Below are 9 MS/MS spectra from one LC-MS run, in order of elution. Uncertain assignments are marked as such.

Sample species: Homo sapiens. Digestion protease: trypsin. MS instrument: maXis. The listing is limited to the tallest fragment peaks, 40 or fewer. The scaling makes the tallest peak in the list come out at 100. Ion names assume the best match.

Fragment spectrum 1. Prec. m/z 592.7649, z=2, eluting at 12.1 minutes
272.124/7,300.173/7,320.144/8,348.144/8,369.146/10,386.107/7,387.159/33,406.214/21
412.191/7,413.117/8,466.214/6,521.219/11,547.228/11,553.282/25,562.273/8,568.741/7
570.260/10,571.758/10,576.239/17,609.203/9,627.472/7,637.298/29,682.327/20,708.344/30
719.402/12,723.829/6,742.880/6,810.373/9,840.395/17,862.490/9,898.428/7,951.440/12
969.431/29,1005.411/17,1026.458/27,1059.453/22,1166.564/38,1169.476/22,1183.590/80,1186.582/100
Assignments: 406.214 -> y3 | 412.191 -> y7-NH3(2+) | 553.282 -> y4 | 682.327 -> y5 | 840.395 -> y7 | 969.431 -> y8 | 1026.458 -> y9
Proposed peptides:
1. (+57.02)-TGESAEFVC(+57.02)K, 70%

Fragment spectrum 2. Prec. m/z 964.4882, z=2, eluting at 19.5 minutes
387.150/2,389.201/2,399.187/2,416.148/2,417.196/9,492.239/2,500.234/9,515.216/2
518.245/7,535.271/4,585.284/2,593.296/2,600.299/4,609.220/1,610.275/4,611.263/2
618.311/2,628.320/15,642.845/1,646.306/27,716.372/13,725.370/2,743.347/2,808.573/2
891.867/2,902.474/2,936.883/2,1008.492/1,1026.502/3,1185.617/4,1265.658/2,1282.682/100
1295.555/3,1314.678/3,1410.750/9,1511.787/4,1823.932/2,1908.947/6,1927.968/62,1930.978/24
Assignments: none made
Proposed peptides: no reliable match

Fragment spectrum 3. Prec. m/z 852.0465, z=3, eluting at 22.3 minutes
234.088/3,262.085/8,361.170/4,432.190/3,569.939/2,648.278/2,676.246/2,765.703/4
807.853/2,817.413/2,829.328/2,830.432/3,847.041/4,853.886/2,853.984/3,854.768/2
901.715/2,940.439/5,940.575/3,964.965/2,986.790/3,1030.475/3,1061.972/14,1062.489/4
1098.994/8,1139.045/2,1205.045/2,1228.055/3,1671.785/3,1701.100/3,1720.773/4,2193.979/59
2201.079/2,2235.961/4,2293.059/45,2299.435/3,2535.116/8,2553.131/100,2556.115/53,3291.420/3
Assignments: 234.088 -> a2 | 262.085 -> b2 | 432.190 -> b4 | 817.413 -> y7 | 1061.972 -> y18(2+) | 1720.773 -> y14 | 2193.979 -> y19 | 2235.961 -> b19 | 2293.059 -> y20
Proposed peptides:
1. TC(+57.02)VADESAENC(+57.02)DK(+57.02)SLHTLFGDK, 15%
2. TC(+57.02)VADESAE(+57.02)NC(+57.02)DKSLHTLFGDK, 10%
3. TC(+57.02)VADESAENC(+57.02)D(+57.02)KSLHTLFGDK, 5%
The doubt is over which residue is modified.

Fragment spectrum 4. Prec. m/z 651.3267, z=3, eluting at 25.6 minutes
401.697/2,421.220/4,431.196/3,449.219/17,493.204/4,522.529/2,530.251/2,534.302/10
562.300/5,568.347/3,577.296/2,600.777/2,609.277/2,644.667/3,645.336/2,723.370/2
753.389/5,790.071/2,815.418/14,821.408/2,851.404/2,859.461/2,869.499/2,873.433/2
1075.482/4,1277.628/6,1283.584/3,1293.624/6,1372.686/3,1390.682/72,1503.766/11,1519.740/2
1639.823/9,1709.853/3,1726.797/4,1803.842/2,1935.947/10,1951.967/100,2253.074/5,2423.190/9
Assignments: 421.220 -> a4 | 449.219 -> b4 | 534.302 -> a5 | 562.300 -> b5 | 815.418 -> y6 | 859.461 -> b8 | 1293.624 -> y10 | 1372.686 -> y11-H2O | 1390.682 -> y11 | 1503.766 -> y12 | 1709.853 -> y14 | 1951.967 -> precursor
Proposed peptides:
1. ELS(-18.01)HLPSLYDYSAYRR, 25%
2. E(-18.01)LSHLPSLYDYSAYRR, 15%
The doubt is over which residue is modified.

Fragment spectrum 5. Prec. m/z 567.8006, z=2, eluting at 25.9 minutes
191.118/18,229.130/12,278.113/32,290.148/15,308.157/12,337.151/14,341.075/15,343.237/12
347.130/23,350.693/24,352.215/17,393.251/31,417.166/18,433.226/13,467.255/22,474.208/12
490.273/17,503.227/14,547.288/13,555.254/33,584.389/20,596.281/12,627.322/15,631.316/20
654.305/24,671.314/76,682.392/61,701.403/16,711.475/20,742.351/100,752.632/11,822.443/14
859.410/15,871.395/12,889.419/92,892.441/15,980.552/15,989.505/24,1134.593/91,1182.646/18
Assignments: 290.148 -> AFA internal | 393.251 -> y3 | 671.314 -> b7 | 682.392 -> y6 | 742.351 -> b8 | 822.443 -> y8 | 889.419 -> b9 | 989.505 -> y10-NH3 | 1134.593 -> precursor
Proposed peptides:
1. QPSS(-18.01)AFAAFVK, 55%
2. QPS(-18.01)SAFAAFVK, 20%
The doubt is over which residue is modified.

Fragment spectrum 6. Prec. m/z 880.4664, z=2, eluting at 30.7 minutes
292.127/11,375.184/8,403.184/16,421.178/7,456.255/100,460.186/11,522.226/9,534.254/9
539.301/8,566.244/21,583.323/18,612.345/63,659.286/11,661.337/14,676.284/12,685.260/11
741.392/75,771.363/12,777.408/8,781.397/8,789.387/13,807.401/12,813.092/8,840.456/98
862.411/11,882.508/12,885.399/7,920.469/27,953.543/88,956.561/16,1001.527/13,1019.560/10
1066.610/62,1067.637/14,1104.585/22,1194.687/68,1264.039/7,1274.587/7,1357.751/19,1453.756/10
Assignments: none made
Proposed peptides: unassigned

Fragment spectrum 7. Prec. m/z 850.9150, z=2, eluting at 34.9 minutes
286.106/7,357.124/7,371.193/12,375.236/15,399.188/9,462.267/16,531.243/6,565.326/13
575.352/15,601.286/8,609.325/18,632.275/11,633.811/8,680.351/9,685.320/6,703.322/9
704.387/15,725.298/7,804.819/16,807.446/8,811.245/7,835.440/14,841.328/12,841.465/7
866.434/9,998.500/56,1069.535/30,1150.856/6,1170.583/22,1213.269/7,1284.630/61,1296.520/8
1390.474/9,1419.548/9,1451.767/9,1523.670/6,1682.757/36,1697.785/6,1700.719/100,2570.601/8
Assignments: 286.106 -> b3-NH3 | 375.236 -> y3 | 399.188 -> b4-NH3 | 462.267 -> y4 | 531.243 -> b5 | 575.352 -> y5 | 685.320 -> b7-H2O | 703.322 -> b7 | 704.387 -> y6 | 835.440 -> y7 | 998.500 -> y8 | 1069.535 -> y9 | 1170.583 -> y10
Proposed peptides:
1. NTSIS(+27.99)TAYMELSSLR, 80%

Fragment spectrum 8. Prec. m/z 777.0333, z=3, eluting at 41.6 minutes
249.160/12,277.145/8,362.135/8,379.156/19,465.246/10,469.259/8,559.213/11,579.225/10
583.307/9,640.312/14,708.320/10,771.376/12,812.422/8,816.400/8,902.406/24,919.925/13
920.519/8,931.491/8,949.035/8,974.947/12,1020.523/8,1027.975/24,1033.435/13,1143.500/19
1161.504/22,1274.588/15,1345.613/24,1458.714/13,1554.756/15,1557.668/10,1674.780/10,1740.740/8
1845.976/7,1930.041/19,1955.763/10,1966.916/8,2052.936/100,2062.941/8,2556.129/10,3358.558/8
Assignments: 249.160 -> a2 | 640.312 -> y5 | 771.376 -> y6 | 902.406 -> y7 | 974.947 -> y16-NH3(2+) | 1033.435 -> y8 | 1161.504 -> y9 | 1274.588 -> y10 | 1345.613 -> y11 | 1458.714 -> y12 | 1674.780 -> y14 | 2052.936 -> y17
Proposed peptides:
1. YISQYSEIAIQMMMHMQPK, 99%
Chemical formula: C102H161N25O29S4 | Monoisotopic mass: 2328.0775 Da | Bond coverage: 10 of 18 | Protein: Prosaposin (PSAP, P07602) | Species: Homo sapiens

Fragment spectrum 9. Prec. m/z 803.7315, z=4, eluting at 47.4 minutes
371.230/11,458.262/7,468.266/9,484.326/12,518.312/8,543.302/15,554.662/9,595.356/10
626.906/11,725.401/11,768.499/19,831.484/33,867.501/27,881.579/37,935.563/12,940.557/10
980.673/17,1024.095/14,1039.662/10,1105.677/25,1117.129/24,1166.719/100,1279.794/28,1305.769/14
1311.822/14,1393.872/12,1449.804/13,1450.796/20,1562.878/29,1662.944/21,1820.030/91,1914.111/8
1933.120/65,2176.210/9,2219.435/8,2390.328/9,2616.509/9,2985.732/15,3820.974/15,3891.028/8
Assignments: 371.230 -> b3 | 554.662 -> y15(3+) | 595.356 -> y5 | 725.401 -> y13(2+) | 768.499 -> b7 | 831.484 -> y15(2+) | 881.579 -> b8 | 935.563 -> y8 | 1105.677 -> y10 | 1166.719 -> b11 | 1279.794 -> b12 | 1449.804 -> y13 | 1450.796 -> y13 iso1 | 1562.878 -> y14 | 1820.030 -> y17 | 1933.120 -> y18
Proposed peptides:
1. (+57.02)-ILSVKGLLVGEILSAVLSQEGINILTHLPK, 35%